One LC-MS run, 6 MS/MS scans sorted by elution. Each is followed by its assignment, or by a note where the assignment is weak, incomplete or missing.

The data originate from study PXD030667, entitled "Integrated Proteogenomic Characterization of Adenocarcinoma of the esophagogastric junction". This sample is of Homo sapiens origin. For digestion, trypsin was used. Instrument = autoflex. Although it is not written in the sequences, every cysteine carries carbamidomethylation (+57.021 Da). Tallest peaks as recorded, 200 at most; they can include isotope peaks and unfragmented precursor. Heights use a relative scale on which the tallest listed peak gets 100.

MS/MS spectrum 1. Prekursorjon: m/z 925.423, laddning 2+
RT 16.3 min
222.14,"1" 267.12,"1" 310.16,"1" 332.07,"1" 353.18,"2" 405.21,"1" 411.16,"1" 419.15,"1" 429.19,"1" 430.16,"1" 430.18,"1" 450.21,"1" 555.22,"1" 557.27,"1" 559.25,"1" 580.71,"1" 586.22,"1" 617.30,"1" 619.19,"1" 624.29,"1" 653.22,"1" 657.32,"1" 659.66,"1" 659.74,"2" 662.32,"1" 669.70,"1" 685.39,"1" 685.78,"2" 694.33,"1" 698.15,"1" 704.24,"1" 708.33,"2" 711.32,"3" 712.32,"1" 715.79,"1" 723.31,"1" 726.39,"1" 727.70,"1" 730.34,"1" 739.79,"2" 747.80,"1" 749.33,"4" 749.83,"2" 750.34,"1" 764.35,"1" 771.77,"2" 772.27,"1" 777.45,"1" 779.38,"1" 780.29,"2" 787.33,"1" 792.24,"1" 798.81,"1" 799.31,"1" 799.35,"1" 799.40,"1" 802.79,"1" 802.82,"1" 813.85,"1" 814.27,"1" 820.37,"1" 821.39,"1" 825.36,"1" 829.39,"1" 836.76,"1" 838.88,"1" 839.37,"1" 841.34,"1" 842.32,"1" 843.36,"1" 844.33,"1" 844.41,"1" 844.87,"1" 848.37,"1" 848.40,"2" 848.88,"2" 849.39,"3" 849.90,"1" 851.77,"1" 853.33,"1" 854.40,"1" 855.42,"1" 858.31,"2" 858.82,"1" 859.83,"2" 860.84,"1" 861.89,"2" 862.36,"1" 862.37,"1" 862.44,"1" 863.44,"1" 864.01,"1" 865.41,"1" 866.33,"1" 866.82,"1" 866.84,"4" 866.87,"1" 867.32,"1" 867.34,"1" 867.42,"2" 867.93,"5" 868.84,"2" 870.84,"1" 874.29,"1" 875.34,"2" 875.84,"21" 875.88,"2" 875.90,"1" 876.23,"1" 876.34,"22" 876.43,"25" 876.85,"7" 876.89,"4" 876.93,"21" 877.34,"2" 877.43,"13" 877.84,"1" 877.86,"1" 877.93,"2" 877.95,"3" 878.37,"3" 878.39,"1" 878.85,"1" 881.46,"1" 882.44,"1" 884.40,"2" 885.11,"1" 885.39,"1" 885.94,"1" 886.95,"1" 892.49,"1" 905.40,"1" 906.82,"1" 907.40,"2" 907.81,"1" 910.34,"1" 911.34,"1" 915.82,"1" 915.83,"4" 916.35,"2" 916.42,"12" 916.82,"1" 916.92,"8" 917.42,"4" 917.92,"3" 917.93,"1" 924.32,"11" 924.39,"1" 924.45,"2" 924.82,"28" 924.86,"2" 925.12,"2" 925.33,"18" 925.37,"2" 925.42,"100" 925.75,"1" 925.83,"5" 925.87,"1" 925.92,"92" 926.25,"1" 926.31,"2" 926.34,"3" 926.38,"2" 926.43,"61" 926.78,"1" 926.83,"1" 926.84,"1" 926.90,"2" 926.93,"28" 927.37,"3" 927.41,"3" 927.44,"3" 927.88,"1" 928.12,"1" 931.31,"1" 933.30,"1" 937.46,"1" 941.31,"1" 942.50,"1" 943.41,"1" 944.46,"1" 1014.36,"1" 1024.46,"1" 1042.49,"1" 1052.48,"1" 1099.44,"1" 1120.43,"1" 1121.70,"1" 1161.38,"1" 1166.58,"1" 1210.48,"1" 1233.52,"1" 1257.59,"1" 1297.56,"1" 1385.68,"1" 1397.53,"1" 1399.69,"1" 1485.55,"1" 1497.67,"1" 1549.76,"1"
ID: PGPTPSGTNVGSSGRS[+79.9663]PSK
Conf.: 0.40
Other contenders: PGPTPSGTNVGSSGRSPS[+79.9663]K (prob. 0.25); PGPTPS[+79.9663]GTNVGSSGRSPSK (prob. 0.10); PGPTPSGT[+79.9663]NVGSSGRSPSK (prob. 0.05)
Measured neutral mass: 1848.831 Da
Fragment annotation, taking the likeliest candidate: 353.18 is b4 | 711.32 is y6 | 749.33 is y15^2+ | 749.83 is y15^2+ iso1 | 799.40 is y17-H3PO4^2+ | 839.37 is y17-H2O^2+ | 843.36 is b18-H2O^2+ | 844.41 is y9-H3PO4 | 848.40 is y17^2+ | 876.43 is precursor-H3PO4^2+ | 876.89 is y18^2+ | 876.93 is precursor-H3PO4^2+ iso1 | 877.43 is precursor-H3PO4^2+ iso2 | 877.93 is precursor-H3PO4^2+ iso3 | 885.39 is y8 | 916.42 is precursor-H2O^2+ | 916.92 is precursor-H2O^2+ iso1 | 917.42 is precursor-H2O^2+ iso2 | 917.92 is precursor-H2O^2+ iso3 | 917.93 is precursor-H2O^2+ iso3 | 1024.46 is y10-NH3 | 1399.69 is y15-H3PO4 | 1497.67 is y15

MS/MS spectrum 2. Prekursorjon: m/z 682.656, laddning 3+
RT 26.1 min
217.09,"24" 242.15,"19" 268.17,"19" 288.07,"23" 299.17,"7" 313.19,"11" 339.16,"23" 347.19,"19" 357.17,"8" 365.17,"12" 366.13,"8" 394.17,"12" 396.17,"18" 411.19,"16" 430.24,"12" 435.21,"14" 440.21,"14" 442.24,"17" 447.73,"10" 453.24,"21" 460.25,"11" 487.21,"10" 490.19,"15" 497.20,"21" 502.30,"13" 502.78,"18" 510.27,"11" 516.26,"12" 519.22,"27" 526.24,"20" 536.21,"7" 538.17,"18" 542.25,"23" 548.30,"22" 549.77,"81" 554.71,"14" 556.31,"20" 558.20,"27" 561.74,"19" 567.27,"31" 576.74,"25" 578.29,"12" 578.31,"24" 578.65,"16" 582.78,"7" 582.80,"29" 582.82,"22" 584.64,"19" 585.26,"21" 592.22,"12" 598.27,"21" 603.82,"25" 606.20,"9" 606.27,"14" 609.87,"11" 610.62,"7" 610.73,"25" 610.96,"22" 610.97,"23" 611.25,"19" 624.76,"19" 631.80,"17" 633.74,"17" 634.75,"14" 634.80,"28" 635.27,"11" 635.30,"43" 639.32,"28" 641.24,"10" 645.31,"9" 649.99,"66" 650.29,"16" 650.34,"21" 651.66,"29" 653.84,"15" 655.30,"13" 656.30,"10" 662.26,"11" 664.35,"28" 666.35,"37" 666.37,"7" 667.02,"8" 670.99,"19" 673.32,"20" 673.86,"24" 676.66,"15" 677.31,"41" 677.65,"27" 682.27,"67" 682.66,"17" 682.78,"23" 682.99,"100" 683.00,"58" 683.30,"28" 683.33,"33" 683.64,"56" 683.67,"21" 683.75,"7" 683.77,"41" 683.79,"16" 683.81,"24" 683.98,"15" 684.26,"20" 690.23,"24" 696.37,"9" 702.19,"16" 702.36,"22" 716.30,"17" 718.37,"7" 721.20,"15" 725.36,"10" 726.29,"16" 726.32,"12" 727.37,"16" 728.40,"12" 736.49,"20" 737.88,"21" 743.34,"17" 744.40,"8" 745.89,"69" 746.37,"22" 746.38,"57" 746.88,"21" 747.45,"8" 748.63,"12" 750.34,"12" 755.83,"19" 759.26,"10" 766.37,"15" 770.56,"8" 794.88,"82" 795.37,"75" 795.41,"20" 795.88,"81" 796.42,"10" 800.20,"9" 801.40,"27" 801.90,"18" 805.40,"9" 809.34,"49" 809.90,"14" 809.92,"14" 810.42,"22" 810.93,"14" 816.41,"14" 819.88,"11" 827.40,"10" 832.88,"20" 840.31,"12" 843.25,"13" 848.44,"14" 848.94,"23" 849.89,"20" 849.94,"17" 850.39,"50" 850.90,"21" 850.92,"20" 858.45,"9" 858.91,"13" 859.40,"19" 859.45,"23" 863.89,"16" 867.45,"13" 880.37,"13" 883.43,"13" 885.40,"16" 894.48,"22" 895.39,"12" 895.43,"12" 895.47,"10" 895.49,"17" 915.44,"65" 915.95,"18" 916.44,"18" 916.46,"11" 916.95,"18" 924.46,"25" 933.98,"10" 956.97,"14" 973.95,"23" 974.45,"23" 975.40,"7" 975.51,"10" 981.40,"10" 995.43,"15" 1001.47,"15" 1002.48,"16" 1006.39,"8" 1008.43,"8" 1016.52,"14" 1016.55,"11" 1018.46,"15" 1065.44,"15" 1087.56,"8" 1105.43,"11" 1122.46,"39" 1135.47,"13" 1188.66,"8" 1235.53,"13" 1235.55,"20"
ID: TDLQGSAS[+79.9663]PSKVEGVHTPR
Conf.: 0.90
Other contenders: TDLQGSASPS[+79.9663]KVEGVHTPR (prob. 0.05)
Chemical formula: C82H137N26O33P
Measured neutral mass: 2044.946 Da
Order taken from the database: T1-D2, S6-A7, P9-K11, G14-V15, H16-R19
Fragment annotation, taking the likeliest candidate: 217.09 is b2 | 299.17 is internal LQG | 313.19 is internal PSK | 440.21 is b4-H2O | 502.78 is y9-H2O^2+ | 510.27 is y4 | 576.74 is b11^2+ | 585.26 is b6-NH3 | 603.82 is y11^2+ | 649.99 is precursor-H3PO4^3+ | 655.30 is b7-H2O | 656.30 is b7-H2O iso1 | 666.37 is y6 | 673.32 is b7 | 673.86 is y13-H3PO4^2+ | 676.66 is precursor-H2O^3+ | 682.66 is precursor^3+ | 745.89 is y15-H3PO4^2+ | 746.38 is y15-H3PO4^2+ iso1 | 746.88 is y15-H3PO4^2+ iso2 | 766.37 is y14^2+ | 794.88 is y15^2+ | 795.37 is y15^2+ iso1 | 795.41 is y7 | 795.88 is y15^2+ iso2 | 796.42 is y7 iso1 | 809.92 is y16-H3PO4^2+ | 840.31 is b8 | 849.89 is y16-H2O^2+ | 850.39 is y16-NH3^2+ | 850.90 is y16-NH3^2+ iso1 | 858.91 is y16^2+ | 859.40 is y16^2+ iso1 | 894.48 is y8 | 915.44 is y17^2+ | 915.95 is y17^2+ iso1 | 916.44 is y17^2+ iso2 | 916.95 is y17^2+ iso3 | 1006.39 is b10-H2O | 1135.47 is b11-NH3 | 1188.66 is y11-H2O

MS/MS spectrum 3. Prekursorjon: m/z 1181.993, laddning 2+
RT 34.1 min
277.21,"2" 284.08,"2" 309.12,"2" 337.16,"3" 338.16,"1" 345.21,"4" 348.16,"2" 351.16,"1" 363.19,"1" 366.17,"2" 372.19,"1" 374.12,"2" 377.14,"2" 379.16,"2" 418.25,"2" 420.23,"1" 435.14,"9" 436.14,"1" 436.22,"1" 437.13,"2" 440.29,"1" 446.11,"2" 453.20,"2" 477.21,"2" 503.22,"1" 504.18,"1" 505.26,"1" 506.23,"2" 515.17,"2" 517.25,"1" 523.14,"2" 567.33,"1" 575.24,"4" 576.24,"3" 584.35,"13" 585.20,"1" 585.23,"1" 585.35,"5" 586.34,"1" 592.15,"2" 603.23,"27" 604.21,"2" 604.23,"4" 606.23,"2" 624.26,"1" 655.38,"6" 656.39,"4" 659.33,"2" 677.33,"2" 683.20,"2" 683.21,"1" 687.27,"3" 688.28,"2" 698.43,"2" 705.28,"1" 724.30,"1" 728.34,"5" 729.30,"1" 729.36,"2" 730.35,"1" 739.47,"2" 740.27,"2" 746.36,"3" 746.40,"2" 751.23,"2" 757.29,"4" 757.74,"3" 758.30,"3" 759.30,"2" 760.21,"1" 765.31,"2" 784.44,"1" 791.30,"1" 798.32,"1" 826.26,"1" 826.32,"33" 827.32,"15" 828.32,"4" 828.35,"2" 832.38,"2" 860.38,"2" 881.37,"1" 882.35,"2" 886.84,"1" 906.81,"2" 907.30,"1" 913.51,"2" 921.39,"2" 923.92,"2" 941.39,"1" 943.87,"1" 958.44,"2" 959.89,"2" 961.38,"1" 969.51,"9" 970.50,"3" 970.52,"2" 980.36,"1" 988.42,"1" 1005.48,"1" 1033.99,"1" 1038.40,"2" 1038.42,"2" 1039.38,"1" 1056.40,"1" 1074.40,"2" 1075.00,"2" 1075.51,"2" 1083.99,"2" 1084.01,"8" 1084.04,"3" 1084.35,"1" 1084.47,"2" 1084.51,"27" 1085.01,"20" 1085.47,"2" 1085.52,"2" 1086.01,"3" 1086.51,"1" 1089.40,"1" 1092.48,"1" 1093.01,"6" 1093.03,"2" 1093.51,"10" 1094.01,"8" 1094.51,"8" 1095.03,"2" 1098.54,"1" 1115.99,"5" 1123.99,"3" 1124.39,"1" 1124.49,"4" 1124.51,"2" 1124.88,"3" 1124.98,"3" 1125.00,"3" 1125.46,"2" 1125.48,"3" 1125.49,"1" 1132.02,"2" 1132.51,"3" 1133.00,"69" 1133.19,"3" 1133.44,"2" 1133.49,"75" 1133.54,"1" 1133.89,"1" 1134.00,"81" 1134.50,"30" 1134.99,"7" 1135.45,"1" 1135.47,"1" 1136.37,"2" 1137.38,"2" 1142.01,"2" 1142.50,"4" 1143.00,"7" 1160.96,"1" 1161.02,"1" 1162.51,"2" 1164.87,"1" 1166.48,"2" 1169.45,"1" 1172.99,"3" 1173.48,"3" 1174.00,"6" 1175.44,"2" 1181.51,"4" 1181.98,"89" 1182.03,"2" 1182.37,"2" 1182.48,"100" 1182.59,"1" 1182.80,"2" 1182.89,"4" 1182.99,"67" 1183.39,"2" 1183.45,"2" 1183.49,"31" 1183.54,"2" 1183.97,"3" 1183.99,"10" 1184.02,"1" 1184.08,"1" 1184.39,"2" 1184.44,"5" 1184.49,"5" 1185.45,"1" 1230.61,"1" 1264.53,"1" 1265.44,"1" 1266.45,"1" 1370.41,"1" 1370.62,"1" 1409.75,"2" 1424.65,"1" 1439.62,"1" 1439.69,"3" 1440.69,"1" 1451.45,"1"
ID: [-17.0265]-QRS[+79.9663]PAPGS[+79.9663]PDEEGGAEAPAAGIR
Conf.: 0.90
Chemical formula: C91H145N29O41P2
Measured neutral mass: 2361.971 Da
Order taken from the database: Q1-S3, P4-A5, P6-G7, P9-D10, G14-A15, P18-G21, I22-R23
Fragment annotation: 337.16 is b3-H3PO4 | 338.16 is b3-H3PO4 iso1 | 374.12 is internal DEE | 435.14 is b3 | 436.14 is b3 iso1 | 505.26 is b5-H3PO4 | 515.17 is b4-NH3 | 567.33 is y6-NH3 | 584.35 is y6 | 585.35 is y6 iso1 | 603.23 is b5 | 604.23 is b5 iso1 | 655.38 is y7 | 656.39 is y7 iso1 | 659.33 is b7-H3PO4 | 740.27 is b7-NH3 | 757.29 is b7 | 784.44 is y8 | 826.32 is b8-H3PO4 | 827.32 is b8-H3PO4 iso1 | 969.51 is y11 | 1038.40 is b21^2+ | 1098.54 is y12 | 1133.00 is precursor-H3PO4^2+ | 1133.49 is precursor-H3PO4^2+ iso1 | 1134.00 is precursor-H3PO4^2+ iso2 | 1134.50 is precursor-H3PO4^2+ iso3 | 1136.37 is b10 | 1137.38 is b10 iso1 | 1172.99 is precursor-H2O^2+ | 1173.48 is precursor-H2O^2+ iso1 | 1181.98 is precursor^2+ | 1182.48 is precursor^2+ iso1 | 1265.44 is b11 | 1266.45 is b11 iso1 | 1439.69 is y15 | 1440.69 is y15 iso1 | 1451.45 is b13

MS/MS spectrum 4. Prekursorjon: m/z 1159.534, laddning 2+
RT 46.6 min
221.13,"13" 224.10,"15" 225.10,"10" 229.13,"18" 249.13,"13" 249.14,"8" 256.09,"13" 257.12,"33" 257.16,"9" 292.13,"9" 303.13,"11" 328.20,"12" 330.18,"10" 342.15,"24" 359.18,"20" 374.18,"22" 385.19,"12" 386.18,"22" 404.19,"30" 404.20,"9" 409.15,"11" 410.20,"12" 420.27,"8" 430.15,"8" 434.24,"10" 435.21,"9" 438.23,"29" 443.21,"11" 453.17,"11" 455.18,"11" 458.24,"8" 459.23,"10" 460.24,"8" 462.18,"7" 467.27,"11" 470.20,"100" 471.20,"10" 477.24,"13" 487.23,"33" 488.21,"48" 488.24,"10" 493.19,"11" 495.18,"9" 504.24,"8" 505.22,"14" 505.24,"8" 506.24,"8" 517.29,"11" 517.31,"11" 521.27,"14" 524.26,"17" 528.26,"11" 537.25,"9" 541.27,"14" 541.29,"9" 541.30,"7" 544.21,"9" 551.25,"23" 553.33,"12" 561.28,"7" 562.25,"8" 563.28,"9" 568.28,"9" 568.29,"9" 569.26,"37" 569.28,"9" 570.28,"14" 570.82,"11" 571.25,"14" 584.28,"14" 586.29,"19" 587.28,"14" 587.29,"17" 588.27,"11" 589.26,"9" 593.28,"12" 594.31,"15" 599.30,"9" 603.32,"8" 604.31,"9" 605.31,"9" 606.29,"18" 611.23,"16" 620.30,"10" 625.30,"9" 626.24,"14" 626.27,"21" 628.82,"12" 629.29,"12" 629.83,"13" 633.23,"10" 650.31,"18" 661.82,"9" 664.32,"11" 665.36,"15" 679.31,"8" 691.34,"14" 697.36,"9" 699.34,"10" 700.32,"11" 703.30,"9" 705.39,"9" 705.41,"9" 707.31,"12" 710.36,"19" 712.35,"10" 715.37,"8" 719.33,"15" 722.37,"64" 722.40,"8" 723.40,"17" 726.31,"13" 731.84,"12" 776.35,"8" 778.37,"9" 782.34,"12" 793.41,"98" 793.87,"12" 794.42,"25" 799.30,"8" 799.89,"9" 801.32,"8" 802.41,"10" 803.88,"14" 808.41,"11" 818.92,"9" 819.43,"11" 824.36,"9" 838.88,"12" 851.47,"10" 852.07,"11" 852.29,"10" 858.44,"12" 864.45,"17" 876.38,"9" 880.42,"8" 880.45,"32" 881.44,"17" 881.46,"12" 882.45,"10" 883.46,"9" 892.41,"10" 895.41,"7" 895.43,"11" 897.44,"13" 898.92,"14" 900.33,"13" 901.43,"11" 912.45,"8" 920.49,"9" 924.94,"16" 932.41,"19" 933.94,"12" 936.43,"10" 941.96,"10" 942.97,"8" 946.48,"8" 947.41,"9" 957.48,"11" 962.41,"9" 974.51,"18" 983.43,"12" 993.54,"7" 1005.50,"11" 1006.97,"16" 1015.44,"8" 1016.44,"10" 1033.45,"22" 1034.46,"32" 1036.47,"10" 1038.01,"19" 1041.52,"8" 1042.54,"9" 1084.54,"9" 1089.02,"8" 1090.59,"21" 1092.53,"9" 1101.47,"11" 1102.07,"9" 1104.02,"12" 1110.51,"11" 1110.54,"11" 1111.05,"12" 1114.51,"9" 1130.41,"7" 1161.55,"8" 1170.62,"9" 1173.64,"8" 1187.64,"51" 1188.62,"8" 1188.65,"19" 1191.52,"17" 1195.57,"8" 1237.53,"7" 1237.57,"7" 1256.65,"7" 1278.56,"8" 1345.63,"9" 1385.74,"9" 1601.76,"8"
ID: QQFTVSSGES[+79.9663]PPLSAGNIYQK
Conf.: 0.65
Other contenders: QQFTVSS[+79.9663]GESPPLSAGNIYQK (prob. 0.15); QQFTVS[+79.9663]SGESPPLSAGNIYQK (prob. 0.15)
Measured neutral mass: 2317.053 Da
Fragment annotation, taking the likeliest candidate: 229.13 is a2 | 257.12 is b2 | 386.18 is b3-H2O | 404.19 is b3 | 438.23 is y3 | 487.23 is b4-H2O | 488.21 is b4-NH3 | 488.24 is b4-H2O iso1 | 586.29 is b5-H2O | 587.28 is b5-NH3 | 594.31 is y11^2+ | 604.31 is b5 | 628.82 is y12-H3PO4^2+ | 665.36 is y5 | 691.34 is b6 | 722.37 is y6 | 778.37 is b7 | 793.41 is y7 | 794.42 is y7 iso1 | 858.44 is y17-H3PO4^2+ | 880.45 is y8 | 881.46 is y8 iso1 | 898.92 is y17-NH3^2+ | 947.41 is b9-NH3 | 993.54 is y9 | 1033.45 is b10-H3PO4 | 1090.59 is y10 | 1110.54 is precursor-H3PO4^2+ | 1170.62 is y11-NH3 | 1187.64 is y11 | 1256.65 is y12-H3PO4

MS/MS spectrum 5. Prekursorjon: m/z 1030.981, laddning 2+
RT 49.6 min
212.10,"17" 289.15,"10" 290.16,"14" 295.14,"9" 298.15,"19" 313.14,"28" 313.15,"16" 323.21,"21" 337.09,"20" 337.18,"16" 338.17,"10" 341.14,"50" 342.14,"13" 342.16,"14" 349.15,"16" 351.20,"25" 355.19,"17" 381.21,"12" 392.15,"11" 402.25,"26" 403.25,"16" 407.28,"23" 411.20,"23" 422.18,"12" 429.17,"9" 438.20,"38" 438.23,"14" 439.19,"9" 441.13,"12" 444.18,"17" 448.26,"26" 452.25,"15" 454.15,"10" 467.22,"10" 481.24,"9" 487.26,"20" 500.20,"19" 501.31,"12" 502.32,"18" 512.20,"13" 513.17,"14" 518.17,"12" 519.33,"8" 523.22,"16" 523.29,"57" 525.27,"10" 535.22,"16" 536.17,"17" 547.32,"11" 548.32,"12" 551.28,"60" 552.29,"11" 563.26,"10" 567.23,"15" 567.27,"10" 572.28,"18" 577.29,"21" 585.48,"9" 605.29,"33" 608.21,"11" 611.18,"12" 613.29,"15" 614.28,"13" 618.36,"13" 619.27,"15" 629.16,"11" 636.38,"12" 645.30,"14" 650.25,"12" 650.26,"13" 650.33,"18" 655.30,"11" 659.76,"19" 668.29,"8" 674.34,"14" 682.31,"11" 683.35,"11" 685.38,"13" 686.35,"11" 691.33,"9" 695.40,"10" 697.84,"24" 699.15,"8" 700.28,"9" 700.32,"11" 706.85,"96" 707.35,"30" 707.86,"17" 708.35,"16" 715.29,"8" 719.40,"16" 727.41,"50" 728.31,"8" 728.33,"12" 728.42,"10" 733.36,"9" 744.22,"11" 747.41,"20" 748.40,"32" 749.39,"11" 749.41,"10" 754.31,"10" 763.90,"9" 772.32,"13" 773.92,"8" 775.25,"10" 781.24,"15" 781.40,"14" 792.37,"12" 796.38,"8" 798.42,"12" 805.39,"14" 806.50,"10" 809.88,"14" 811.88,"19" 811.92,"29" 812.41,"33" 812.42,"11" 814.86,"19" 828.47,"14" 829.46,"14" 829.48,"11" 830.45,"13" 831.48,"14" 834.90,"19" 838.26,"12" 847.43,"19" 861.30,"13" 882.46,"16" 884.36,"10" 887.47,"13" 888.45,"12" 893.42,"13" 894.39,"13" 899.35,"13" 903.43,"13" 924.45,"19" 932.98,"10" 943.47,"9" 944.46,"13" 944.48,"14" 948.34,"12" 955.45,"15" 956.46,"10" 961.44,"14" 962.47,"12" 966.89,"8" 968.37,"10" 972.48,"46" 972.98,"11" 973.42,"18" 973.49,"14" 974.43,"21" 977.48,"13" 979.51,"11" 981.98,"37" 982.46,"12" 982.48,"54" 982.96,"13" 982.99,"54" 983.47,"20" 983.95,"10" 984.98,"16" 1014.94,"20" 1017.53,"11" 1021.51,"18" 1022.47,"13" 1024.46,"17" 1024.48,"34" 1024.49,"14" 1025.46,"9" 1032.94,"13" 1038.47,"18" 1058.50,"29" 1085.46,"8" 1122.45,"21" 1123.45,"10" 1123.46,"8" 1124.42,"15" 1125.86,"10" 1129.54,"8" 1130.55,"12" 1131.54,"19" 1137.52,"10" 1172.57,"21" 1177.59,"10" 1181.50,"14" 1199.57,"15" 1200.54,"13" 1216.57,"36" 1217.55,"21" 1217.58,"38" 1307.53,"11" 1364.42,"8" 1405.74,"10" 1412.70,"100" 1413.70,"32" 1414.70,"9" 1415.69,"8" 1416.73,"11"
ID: AES[+79.9663]APLPVSADDTPEVLNR
Conf.: 0.99
Chemical formula: C84H138N23O35P
Measured neutral mass: 2059.947 Da
Order taken from the database: A1-S3, P7-V8, P14-E15, L17-R19
Fragment annotation: 341.14 is b4-H3PO4 | 342.14 is b4-H3PO4 iso1 | 402.25 is y3 | 438.20 is b5-H3PO4 | 501.31 is y4 | 518.17 is b5-H2O | 536.17 is b5 | 551.28 is b6-H3PO4 | 552.29 is b6-H3PO4 iso1 | 697.84 is y13-H2O^2+ | 706.85 is y13^2+ | 707.35 is y13^2+ iso1 | 707.86 is y13^2+ iso2 | 727.41 is y6 | 747.41 is b8-H3PO4 | 811.92 is y15^2+ | 812.42 is y15^2+ iso1 | 828.47 is y7 | 829.48 is y7 iso1 | 847.43 is y16^2+ | 943.47 is y8 | 981.98 is precursor-H3PO4^2+ | 982.48 is precursor-H3PO4^2+ iso1 | 1022.47 is precursor-NH3^2+ | 1058.50 is y9 | 1129.54 is y10 | 1199.57 is y11-NH3 | 1216.57 is y11 | 1217.58 is y11 iso1 | 1412.70 is y13 | 1413.70 is y13 iso1 | 1414.70 is y13 iso2 | 1415.69 is y13 iso3

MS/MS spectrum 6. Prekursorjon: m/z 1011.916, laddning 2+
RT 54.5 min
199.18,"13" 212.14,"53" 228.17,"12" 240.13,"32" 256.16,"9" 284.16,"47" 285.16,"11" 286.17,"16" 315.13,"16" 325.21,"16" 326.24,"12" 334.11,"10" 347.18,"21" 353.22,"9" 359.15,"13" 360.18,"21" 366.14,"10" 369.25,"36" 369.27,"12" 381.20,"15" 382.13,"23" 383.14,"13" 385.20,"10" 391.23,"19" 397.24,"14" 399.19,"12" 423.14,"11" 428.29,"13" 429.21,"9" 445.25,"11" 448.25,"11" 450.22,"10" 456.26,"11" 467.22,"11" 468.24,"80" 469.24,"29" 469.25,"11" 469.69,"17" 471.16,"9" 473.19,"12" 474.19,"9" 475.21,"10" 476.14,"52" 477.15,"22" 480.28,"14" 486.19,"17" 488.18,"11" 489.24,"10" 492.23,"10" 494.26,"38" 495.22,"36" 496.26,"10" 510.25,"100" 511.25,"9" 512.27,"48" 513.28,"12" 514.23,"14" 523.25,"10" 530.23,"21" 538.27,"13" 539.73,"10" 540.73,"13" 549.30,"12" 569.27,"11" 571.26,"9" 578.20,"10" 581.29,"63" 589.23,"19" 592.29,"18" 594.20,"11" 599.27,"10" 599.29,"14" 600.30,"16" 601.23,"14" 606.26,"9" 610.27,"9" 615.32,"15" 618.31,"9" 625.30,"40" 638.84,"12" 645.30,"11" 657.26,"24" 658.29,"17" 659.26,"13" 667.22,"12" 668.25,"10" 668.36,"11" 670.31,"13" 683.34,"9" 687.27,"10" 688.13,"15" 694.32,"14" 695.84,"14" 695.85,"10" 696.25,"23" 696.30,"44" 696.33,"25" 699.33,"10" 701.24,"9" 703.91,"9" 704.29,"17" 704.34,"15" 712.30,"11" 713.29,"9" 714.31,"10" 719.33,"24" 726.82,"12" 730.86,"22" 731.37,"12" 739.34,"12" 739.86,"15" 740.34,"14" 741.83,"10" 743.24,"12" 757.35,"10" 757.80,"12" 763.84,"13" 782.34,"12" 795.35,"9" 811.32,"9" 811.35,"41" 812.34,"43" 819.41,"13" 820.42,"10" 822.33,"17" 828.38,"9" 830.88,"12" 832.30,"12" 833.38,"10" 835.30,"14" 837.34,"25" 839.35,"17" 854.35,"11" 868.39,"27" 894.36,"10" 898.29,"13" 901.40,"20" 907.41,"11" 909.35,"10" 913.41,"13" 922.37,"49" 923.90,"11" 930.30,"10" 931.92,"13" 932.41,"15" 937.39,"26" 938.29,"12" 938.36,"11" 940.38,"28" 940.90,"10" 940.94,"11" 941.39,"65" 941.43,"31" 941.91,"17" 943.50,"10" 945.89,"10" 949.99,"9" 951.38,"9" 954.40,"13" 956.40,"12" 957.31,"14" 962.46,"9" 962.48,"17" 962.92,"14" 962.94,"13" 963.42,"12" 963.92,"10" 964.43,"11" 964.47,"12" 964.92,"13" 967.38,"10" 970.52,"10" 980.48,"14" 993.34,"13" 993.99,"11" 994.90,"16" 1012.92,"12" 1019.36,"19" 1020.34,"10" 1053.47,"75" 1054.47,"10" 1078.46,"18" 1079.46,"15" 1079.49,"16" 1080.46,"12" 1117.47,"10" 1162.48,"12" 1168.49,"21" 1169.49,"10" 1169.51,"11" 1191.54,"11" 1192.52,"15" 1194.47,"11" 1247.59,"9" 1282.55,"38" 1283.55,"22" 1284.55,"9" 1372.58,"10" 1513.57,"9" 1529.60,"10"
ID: TS[+79.9663]LIDMNDIEDDAYAEK
Conf.: 0.55
Other contenders: T[+79.9663]SLIDMNDIEDDAYAEK (prob. 0.45)
Measured neutral mass: 2021.817 Da
Fragment annotation, taking the likeliest candidate: 284.16 is b3-H3PO4 | 347.18 is y3 | 382.13 is b3 | 383.14 is b3 iso1 | 397.24 is b4-H3PO4 | 476.14 is internal DMND | 477.15 is internal DMND iso1 | 495.22 is b4 | 510.25 is y4 | 512.27 is b5-H3PO4 | 581.29 is y5 | 696.33 is y6 | 757.35 is b7-H3PO4 | 811.35 is y7 | 812.34 is y14-H2O^2+ | 837.34 is b7-H2O | 922.37 is y8-H2O | 940.38 is y8 | 962.94 is precursor-H3PO4^2+ | 1053.47 is y9 | 1054.47 is y9 iso1 | 1168.49 is y10 | 1169.49 is y10 iso1 | 1169.51 is y10 iso1 | 1194.47 is b10-H2O | 1282.55 is y11 | 1283.55 is y11 iso1 | 1284.55 is y11 iso2 | 1513.57 is b13